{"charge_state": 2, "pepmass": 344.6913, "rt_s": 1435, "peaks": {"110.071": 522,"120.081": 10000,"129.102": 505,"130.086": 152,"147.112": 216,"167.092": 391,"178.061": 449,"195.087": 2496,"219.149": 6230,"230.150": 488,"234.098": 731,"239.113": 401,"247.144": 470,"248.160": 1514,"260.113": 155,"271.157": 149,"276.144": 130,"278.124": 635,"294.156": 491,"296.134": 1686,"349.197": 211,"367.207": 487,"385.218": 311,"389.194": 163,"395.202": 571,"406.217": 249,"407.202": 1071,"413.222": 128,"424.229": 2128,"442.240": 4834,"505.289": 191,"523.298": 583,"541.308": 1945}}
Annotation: {"y1 +K": 147.112, "y2 +T": 248.160, "y3 +H": 385.218, "y4 +G": 442.240, "y5 +V": 541.308, "y5²⁺": 271.157, "b2 +FV": 247.144, "y1-H2O": 129.102, "y1-NH3": 130.086, "y2-H2O": 230.150, "y3-H2O": 367.207, "y4-H2O": 424.229, "y5-H2O": 523.298, "a2": 219.149, "GH-CO internal": 167.092, "GH internal": 195.087, "HT internal": 239.113, "GHT-H2O internal": 278.124, "VGH internal": 294.156, "GHT internal": 296.134, "VGHT internal": 395.202, "imm H": 110.071, "imm F": 120.081}
Candidate: FVGHTK
Confidence: 0.99
Elemental formula: C32H49N9O8
Precursor error: -3.4 ppm
Bond coverage: 5 of 5
Organism: Homo sapiens
Measured neutral mass: 687.368 Da
Residues the ladder does not order: none

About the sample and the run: The biological material was derived from Homo sapiens. The protein sample was treated with trypsin for digestion. Precursors were fragmented using HCD.